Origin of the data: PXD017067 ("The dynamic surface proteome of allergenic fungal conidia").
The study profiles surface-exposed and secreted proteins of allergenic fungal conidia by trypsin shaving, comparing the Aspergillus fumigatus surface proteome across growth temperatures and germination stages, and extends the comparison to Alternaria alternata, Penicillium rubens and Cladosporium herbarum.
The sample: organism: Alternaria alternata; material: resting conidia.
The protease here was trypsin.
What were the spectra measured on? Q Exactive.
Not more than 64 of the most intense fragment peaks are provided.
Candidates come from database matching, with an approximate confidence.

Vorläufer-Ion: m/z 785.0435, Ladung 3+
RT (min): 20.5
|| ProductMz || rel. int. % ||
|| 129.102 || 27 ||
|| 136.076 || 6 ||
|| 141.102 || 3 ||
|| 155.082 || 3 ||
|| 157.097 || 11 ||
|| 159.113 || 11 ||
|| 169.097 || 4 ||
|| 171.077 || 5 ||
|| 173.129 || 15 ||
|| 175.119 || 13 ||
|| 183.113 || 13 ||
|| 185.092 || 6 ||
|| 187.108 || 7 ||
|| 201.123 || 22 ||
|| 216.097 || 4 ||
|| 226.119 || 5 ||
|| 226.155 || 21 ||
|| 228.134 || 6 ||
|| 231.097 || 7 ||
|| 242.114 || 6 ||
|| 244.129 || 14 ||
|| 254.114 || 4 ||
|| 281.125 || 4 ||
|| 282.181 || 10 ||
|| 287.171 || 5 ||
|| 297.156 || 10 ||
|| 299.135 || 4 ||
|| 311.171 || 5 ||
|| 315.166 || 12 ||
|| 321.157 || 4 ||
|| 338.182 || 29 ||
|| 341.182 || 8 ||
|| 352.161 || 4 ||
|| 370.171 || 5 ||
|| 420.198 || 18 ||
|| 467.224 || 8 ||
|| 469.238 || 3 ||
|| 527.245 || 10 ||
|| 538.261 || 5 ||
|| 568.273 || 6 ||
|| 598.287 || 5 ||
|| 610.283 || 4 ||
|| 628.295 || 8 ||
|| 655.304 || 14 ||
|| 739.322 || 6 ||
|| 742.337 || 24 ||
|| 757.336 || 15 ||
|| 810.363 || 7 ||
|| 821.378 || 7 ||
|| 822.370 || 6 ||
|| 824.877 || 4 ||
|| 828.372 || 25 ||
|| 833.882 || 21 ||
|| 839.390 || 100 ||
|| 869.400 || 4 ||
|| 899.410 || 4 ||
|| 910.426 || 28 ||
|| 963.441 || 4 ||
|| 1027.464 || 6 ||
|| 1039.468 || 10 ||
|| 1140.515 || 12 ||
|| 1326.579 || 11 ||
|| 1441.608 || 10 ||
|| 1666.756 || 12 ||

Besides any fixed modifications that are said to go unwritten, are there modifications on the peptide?
Nope.

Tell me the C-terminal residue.
Arginine (R)

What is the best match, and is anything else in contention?
ISVGASTAPKDGETEAPSSTEYR [high]

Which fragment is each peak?
129.102 internal-VG-CO
136.076 immonium Y
141.102 internal-AP-CO
157.097 internal-VG
159.113 internal-SV-CO
169.097 internal-AP
173.129 a2
175.119 y1
183.113 b2-H2O
185.092 internal-PS
187.108 internal-SV
201.123 b2
216.097 internal-GAS
226.155 internal-PK
228.134 internal-VGA
231.097 internal-ET
244.129 internal-KD
282.181 b3-H2O
315.166 internal-SVGA
321.157 y2-NH3
338.182 y2
341.182 internal-PKD
420.198 y7^2+
467.224 y3
527.245 internal-PKDGE
568.273 y4
628.295 internal-PKDGET
655.304 y5
742.337 y6
821.378 y7-H2O
822.370 y7-NH3
824.877 y15-H2O^2+
833.882 y15^2+
839.390 y7
869.400 y16^2+
910.426 y8
963.441 y18^2+
1027.464 y20^2+
1039.468 y9
1140.515 y10
1326.579 y12
1441.608 y13
1666.756 y15

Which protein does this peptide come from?
rRNA 2'-O-methyltransferase fibrillarin (AA0117_g9916, A0A177DWG7, Alternaria alternata), residues 118 to 140.